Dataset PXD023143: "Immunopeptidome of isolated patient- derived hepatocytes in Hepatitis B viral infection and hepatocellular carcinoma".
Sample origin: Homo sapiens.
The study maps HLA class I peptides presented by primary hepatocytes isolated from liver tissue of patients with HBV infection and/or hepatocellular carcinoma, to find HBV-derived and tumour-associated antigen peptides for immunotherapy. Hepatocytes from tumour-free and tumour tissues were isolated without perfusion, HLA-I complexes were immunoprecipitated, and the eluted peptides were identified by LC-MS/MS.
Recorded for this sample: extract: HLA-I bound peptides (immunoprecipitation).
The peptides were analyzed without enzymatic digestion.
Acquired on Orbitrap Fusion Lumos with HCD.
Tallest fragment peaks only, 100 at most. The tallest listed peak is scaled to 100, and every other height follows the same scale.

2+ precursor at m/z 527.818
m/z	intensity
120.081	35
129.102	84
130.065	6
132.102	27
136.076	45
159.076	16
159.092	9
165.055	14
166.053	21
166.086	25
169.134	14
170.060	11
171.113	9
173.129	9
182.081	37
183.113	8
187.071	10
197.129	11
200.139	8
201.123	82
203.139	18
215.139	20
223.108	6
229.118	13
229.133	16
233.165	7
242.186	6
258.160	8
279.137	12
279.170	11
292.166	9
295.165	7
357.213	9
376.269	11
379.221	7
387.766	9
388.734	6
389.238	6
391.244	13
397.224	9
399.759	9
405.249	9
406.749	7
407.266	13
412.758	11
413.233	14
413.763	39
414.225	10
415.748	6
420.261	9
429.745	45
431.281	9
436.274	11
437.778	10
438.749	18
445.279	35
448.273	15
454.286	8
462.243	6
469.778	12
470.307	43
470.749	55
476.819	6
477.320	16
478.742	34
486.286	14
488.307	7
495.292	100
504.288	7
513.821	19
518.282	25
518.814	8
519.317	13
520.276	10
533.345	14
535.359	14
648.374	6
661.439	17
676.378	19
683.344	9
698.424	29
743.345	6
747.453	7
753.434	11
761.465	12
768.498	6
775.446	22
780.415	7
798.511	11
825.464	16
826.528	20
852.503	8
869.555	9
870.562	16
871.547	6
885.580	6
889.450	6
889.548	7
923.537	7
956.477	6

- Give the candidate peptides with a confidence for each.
  1. DLKYKKLF (0.99)

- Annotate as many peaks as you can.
  imm(F) at 120.081, imm(Y) at 136.076, y1 at 166.086, a2 at 201.123, b2 at 229.118, y2 at 279.170, b3 at 357.213, b6++ at 388.734, y6-NH3++ at 405.249, y3 at 407.266, y6++ at 413.763, int KYK at 420.261, b7-H2O++ at 436.274, b7++ at 445.279, y7++ at 470.307, precursor-H2O++ at 518.814, b4 at 520.276, int LKYK at 533.345, y4 at 535.359, b5 at 648.374, y5 at 698.424, b7-H2O at 871.547, b7 at 889.548

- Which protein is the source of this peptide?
  E3 ubiquitin-protein ligase UBR2 (UBR2, Q8IWV8), residues 381 to 388.

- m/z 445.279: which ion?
  m/z 445.279 represents b7++, namely the first 7 residues (DLKYKKL), charge 2+.

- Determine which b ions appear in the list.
  b2, b3, b4, b5, b6 and b7.

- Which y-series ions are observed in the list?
  y1, y2, y3, y4, y5, y6 and y7.